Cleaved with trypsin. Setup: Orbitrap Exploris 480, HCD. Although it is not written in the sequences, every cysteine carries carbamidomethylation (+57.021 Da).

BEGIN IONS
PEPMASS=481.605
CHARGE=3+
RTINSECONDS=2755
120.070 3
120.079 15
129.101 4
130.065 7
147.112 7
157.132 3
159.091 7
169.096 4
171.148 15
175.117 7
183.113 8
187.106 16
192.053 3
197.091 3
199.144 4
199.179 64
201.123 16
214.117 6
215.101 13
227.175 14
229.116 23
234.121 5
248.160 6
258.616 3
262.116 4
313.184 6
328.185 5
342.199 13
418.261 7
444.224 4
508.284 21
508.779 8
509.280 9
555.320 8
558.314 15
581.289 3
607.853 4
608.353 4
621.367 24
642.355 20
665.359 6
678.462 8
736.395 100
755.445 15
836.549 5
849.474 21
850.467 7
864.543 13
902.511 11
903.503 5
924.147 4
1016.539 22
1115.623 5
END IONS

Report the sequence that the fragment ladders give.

The precursor m/z of 481.605 at charge 3+ translates to a neutral mass of 1441.793 Da.

Series: y; read from: C-terminus; start: water plus a proton (19.018):
y1 147.112: +128.094 = K
y2 248.160: +101.048 = T
y4 418.261: +170.101 = a gap, perhaps A + V, or G + L/I
y5 555.320: +137.059 = H
y6 642.355: +87.035 = S
y7 755.445: +113.090 = L/I
y8 902.511: +147.066 = F
y9 1016.539: +114.028 = N
y10 1115.623: +99.084 = V
From the end of the y ladder to the whole peptide (MH+): 327.18 = a gap that this step does not resolve

b series from the N-terminal end, starting value H+ (1.007):
b2 229.116: +228.109 = a gap, perhaps D + L/I, or E + V, or M + P
b3 328.185: +99.069 = V

From these steps alone: (228.109 Da)VVNFLSH(170.101 Da)TK. Leu and Ile weigh the same, so both are written L.

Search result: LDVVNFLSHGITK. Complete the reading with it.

The gap of 228.109 is LD, calculated 228.111.
The gap of 170.101 is GI, calculated 170.106.
Calculated mass 1441.793 Da; observed 1441.793 Da.

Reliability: 99%
Identified fragments: 229.116: b2+ | 1016.539: y9+ | 642.355: y6+ | 201.123: a2+ | 558.314: y10++ | 755.445: y7+ | 120.079: immonium F | 902.511: y8+ | 509.280: y9++ M+1 | 508.779: y9++ | 555.320: y5+ | 418.261: y4+ | 147.112: y1+ | 248.160: y2+ | 313.184: int(VVN) | 665.359: y12++ | 1115.623: y10+ | 328.185: b3+ | 608.353: y11++ M+1 | 607.853: y11++ | 129.101: y1-H2O+